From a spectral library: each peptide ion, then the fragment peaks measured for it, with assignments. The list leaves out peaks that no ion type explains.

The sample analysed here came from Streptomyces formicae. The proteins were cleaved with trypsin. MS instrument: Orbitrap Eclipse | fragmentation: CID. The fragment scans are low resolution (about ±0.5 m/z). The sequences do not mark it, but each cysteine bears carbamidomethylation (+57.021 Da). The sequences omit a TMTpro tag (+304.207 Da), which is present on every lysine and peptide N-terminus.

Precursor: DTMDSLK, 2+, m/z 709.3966
picco 420.2: 43 b1
picco 451.2: 39 y1
picco 521.2: 7 b2
picco 564.4: 7 y2
picco 651.4: 97 y3
picco 700.4: 67 parent-H2O++
picco 766.4: 15 y4
picco 767.3: 100 b4
picco 768.4: 15 b4 isotope
picco 854.4: 9 b5
picco 897.6: 11 y5
picco 967.5: 20 b6
picco 998.6: 57 y6
picco 999.7: 6 y6 isotope
Reliability: 0.99